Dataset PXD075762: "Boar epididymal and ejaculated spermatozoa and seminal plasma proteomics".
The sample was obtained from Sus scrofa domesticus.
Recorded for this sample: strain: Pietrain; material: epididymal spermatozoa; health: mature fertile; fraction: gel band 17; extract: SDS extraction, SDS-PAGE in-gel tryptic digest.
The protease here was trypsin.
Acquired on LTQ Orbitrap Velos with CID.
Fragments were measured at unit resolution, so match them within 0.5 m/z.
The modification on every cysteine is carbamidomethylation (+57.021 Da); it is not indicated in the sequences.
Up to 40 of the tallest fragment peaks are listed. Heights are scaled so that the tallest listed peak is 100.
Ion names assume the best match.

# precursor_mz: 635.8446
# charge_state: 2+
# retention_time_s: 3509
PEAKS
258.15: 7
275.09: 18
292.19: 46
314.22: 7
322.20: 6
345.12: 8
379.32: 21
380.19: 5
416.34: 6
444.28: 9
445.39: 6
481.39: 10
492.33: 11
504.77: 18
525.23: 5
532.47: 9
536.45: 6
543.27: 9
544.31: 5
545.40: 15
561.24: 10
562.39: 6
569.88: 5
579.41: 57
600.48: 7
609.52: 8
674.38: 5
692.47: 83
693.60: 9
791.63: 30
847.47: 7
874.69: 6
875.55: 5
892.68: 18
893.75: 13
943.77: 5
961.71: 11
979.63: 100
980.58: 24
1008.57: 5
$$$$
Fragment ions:
y2 +FR 322.20
y4 +LG 492.33
y5 +S 579.41
y6 +I 692.47
y7 +V 791.63
y9 +ST 979.63
b2 +YQ 292.19
y9-H2O 961.71
y9-H2O²⁺ 481.39
y10-H2O²⁺ 545.40
b2-NH3 275.09
y3 or b3 379.32
y8 or b8 892.68
y6 iso1 693.60
y9 iso1 980.58
Peptide: YQSTVISLGFR
How sure: confident, 99%
Modifications: none
Calculated monoisotopic mass: 1269.6717 Da
Backbone bonds with an ion: 6 of 10
Order not fixed by the main ion series: Y1-Q2, S3-T4, L8-G9, F10-R11